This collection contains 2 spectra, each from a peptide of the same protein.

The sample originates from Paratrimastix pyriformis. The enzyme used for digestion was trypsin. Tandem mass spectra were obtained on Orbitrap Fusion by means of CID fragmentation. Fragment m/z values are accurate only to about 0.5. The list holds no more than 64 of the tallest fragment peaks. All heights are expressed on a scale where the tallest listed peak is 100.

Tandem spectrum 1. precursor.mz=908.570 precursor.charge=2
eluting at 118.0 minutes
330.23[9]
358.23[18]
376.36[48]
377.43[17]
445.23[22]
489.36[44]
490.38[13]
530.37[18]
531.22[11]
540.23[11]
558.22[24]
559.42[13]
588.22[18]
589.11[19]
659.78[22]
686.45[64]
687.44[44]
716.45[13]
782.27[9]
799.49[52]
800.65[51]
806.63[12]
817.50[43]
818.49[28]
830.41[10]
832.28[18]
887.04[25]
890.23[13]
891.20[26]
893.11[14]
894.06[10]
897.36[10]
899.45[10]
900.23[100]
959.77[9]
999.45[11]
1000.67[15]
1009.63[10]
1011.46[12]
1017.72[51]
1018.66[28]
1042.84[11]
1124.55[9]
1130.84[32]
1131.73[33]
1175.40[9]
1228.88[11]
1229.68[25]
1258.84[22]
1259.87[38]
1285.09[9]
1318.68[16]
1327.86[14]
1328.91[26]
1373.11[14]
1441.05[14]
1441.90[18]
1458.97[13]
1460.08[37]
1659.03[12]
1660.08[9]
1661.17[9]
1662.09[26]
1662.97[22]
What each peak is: b4 686.45; b5 799.49; y7 1017.72; y1 376.36; y2 489.36; y5 817.50; y8 1130.84; y5 M+1 818.49; y7 M+1 1018.66; b3 558.22; y9 1258.84; b2 445.23; a3 530.37; y3 588.22; b1 358.23; y11-NH3 1441.90; y1 M+1 377.43; y7-NH3 1000.67; b11 or y11-H2O 1441.05; b10 1327.86; y2 M+1 490.38; y4 716.45; y11 1458.97; b9 1228.88; b3-H2O 540.23; b7 999.45; precursor-H2O^2+ 899.45; a1 330.23
Shortlist:
#1 (tmt)-QSIQILSTQVLK(tmt)	secure, 99%

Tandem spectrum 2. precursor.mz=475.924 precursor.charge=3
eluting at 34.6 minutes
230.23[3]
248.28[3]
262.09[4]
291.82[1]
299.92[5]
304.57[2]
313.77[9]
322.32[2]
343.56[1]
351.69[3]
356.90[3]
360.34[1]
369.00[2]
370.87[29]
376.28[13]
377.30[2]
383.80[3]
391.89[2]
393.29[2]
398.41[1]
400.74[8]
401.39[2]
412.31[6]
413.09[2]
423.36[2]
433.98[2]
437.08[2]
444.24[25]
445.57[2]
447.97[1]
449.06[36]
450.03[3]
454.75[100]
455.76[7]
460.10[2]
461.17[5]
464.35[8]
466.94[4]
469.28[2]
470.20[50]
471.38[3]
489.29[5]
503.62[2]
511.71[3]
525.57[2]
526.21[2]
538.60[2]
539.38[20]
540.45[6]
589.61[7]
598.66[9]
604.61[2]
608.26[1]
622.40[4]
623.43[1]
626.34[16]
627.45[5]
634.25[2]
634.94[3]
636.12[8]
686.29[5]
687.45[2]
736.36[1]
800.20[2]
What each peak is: precursor-H2O^3+ 470.20; b5^2+ 370.87; b6^2+ 444.24; y2 539.38; b4 626.34; y1 376.28; b4^2+ 313.77; y4^2+ 400.74; y2 M+1 540.45; b4 M+1 627.45; b3 489.29; y3 686.29; y5^2+ 469.28; y3 M+1 687.45; y1 M+1 377.30
Shortlist:
#1 (tmt)-TGTHNM(ox)YK(tmt)	secure, 98%

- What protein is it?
  60S ribosomal protein L18a (PAPYR_6973, A0ABQ8UL49).

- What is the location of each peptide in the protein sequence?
  TGTHNMYK (83-90), QSIQILSTQVLK (117-128).

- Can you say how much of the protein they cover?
  They cover 20 of 174 residues (11%).